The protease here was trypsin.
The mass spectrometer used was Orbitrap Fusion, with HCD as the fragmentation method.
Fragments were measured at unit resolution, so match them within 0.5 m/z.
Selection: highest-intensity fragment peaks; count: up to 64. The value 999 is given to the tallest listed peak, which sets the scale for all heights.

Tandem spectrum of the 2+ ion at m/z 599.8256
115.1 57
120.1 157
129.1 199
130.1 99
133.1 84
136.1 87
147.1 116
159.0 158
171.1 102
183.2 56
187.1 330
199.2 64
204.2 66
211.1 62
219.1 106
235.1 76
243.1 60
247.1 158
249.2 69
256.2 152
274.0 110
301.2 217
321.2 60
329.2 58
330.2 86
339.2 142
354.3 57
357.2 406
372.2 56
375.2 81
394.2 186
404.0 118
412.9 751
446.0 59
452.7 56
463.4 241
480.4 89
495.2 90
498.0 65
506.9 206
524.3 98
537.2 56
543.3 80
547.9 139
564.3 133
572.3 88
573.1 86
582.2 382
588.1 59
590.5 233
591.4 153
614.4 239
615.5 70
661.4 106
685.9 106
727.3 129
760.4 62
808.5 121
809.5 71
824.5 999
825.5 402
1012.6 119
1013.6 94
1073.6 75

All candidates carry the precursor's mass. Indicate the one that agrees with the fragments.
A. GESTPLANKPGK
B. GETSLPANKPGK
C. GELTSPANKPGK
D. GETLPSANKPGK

Best fit: A

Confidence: confident, 99%
Peak identities:
129.1,y1-H2O
147.1,y1
159.0,a2
187.1,b2
204.2,y2
256.2,b3-H2O
274.0,b3
301.2,y3
357.2,b4-H2O
375.2,b4
412.9,y8++
463.4,y9++
506.9,y10++
543.3,y5
614.4,y6
615.5,y6 isotope
727.3,y7
824.5,y8
825.5,y8 isotope
1012.6,y10
1013.6,y10 isotope